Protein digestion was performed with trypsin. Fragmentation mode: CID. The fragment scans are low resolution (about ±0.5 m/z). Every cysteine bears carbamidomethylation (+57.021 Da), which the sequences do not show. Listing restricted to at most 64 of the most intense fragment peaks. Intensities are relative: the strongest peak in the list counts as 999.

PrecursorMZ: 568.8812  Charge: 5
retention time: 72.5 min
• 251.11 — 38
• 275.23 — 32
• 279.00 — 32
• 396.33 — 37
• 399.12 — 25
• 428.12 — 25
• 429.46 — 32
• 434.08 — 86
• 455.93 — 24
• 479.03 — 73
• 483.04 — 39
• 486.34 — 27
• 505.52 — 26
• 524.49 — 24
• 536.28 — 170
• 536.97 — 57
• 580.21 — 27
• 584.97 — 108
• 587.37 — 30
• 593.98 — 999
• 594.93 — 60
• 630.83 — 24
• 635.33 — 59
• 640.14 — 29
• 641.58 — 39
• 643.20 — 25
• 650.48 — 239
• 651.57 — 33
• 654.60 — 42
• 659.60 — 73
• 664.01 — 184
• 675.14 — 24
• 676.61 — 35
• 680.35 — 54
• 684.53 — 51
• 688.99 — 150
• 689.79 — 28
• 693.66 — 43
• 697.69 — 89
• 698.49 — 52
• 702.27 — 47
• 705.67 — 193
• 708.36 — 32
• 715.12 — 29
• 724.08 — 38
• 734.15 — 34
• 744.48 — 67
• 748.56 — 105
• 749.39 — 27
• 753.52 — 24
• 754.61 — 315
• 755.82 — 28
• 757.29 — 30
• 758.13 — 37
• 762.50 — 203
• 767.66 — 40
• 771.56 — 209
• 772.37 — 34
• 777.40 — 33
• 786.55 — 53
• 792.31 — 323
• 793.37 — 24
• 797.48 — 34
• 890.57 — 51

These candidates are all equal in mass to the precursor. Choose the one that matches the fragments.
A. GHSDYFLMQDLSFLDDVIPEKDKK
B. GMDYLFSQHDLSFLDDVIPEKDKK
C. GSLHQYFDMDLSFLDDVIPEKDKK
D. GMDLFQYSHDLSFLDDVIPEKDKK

B (GMDYLFSQHDLSFLDDVIPEKDKK).

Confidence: 99%
Peak labels:
593.98	y10^2
792.31	y20^3
754.61	y19^3
650.48	y11^2
771.56	b13^2
762.50	b13-H2O^2
705.67	y18^3
536.28	y9^2
688.99	b12-H2O^2
748.56	y19-H2O^3
697.69	b12^2
744.48	y6
275.23	y2
580.21	b5